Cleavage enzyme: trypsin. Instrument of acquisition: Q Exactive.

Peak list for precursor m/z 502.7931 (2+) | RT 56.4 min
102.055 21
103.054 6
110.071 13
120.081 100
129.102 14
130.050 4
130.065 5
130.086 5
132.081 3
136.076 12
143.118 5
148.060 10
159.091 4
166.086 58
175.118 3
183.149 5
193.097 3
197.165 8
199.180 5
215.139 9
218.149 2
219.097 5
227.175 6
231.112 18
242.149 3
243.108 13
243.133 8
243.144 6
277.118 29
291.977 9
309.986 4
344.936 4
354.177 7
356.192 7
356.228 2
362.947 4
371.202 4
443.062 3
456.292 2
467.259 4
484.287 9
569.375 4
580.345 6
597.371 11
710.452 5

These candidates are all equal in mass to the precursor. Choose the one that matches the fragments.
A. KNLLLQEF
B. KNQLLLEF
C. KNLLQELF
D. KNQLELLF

B
How many b and y ions match? 4 for A, 6 for B, 4 for C and 4 for D.

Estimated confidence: 99%
Fragment annotation: 166.086 y_1, 243.144 b_2, 371.202 b_3, 484.287 b_4, 597.371 b_5, 710.452 b_6, 277.118 y_2-18, 354.177 b_3-17, 467.259 b_4-17, 580.345 b_5-17, 456.292 a_4, 569.375 a_5, 199.180 internal-LL-28, 215.139 internal-LE-28, 227.175 internal-LL, 242.149 internal-QL, 243.108 internal-NQ, 243.133 internal-LE, 356.192 internal-NQL, 102.055 imm. E, 120.081 imm. F